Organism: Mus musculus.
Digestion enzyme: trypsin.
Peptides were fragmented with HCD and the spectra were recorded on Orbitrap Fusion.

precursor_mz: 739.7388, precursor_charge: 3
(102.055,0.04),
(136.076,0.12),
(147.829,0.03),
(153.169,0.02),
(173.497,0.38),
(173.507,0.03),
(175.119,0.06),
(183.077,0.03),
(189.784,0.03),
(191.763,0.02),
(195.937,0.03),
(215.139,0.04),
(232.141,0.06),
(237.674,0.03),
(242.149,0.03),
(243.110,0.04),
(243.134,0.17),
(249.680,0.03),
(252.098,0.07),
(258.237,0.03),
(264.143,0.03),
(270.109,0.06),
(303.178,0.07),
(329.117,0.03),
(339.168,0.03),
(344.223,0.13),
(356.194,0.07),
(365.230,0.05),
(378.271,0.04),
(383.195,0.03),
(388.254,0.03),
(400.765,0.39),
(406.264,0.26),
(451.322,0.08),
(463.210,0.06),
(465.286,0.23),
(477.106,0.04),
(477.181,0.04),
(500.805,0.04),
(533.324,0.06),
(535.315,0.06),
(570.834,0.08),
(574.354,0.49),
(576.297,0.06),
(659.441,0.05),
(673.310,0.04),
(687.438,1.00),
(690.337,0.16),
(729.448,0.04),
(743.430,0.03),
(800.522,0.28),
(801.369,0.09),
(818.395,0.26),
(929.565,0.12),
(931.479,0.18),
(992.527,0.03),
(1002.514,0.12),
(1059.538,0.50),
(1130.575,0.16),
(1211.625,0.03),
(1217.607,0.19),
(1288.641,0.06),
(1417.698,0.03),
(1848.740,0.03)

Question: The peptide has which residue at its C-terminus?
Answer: Arginine (R).

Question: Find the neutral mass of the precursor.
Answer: Result 2216.195 Da; calc: (m/z − 1.00728) × 3.

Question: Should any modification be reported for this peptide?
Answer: Yes (a TMTpro tag on the N-terminus and carbamidomethylation on C16).

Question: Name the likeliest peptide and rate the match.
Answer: [+304.2071]-TPAILEASAGAIQNLC[+57.0215]AGR (very high, 99%)

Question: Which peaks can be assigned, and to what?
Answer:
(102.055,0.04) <imm E>,
(136.076,0.12) <none>,
(147.829,0.03) <none>,
(153.169,0.02) <none>,
(173.497,0.38) <none>,
(173.507,0.03) <none>,
(175.119,0.06) <y1>,
(183.077,0.03) <none>,
(189.784,0.03) <none>,
(191.763,0.02) <none>,
(195.937,0.03) <none>,
(215.139,0.04) <LE-CO internal>,
(232.141,0.06) <y2>,
(237.674,0.03) <none>,
(242.149,0.03) <IQ internal>,
(243.110,0.04) <QN internal>,
(243.134,0.17) <LE internal>,
(249.680,0.03) <none>,
(252.098,0.07) <none>,
(258.237,0.03) <none>,
(264.143,0.03) <none>,
(270.109,0.06) <none>,
(303.178,0.07) <y3>,
(329.117,0.03) <none>,
(339.168,0.03) <none>,
(344.223,0.13) <none>,
(356.194,0.07) <IQN internal>,
(365.230,0.05) <none>,
(378.271,0.04) <a1>,
(383.195,0.03) <none>,
(388.254,0.03) <none>,
(400.765,0.39) <none>,
(406.264,0.26) <b1>,
(451.322,0.08) <none>,
(463.210,0.06) <y4>,
(465.286,0.23) <none>,
(477.106,0.04) <none>,
(477.181,0.04) <none>,
(500.805,0.04) <none>,
(533.324,0.06) <none>,
(535.315,0.06) <none>,
(570.834,0.08) <none>,
(574.354,0.49) <b3>,
(576.297,0.06) <y5>,
(659.441,0.05) <a4>,
(673.310,0.04) <y6-NH3>,
(687.438,1.00) <b4>,
(690.337,0.16) <y6>,
(729.448,0.04) <none>,
(743.430,0.03) <none>,
(800.522,0.28) <b5>,
(801.369,0.09) <y7-NH3>,
(818.395,0.26) <y7>,
(929.565,0.12) <b6>,
(931.479,0.18) <y8>,
(992.527,0.03) <none>,
(1002.514,0.12) <y9>,
(1059.538,0.50) <y10>,
(1130.575,0.16) <y11>,
(1211.625,0.03) <none>,
(1217.607,0.19) <y12>,
(1288.641,0.06) <y13>,
(1417.698,0.03) <y14>,
(1848.740,0.03) <none>

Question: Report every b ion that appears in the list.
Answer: b1, b3, b4, b5 and b6.